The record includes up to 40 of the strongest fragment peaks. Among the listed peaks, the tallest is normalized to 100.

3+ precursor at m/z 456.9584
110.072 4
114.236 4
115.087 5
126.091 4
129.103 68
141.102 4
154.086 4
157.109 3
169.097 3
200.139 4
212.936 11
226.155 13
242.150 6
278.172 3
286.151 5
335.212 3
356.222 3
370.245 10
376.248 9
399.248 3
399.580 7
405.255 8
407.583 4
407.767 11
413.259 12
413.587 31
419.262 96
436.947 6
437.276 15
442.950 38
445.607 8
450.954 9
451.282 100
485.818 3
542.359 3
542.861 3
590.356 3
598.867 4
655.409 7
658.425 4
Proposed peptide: REIRRKLREL
Conf.: tentative
Runners-up: RELRRKIREL (tentative)
Measured neutral mass: 1367.853 Da
Fragment annotation under the best match: 658.425 y5, 407.767 y6(2+), 485.818 y7(2+), 542.359 y8(2+), 286.151 b2, 278.172 b4(2+), 356.222 b5(2+), 450.954 parent-H2O(3+), 451.282 parent-NH3(3+), 542.861 y8(2+) M+1

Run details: The analysed material came from Homo sapiens. Sample details: strain: HAP1; material: cultured cells; extract: HLA class I immunopeptides (W6/32 immunoprecipitation). Note that the peptides were measured with no protease digestion. How were the spectra acquired? On Q Exactive HF, using HCD.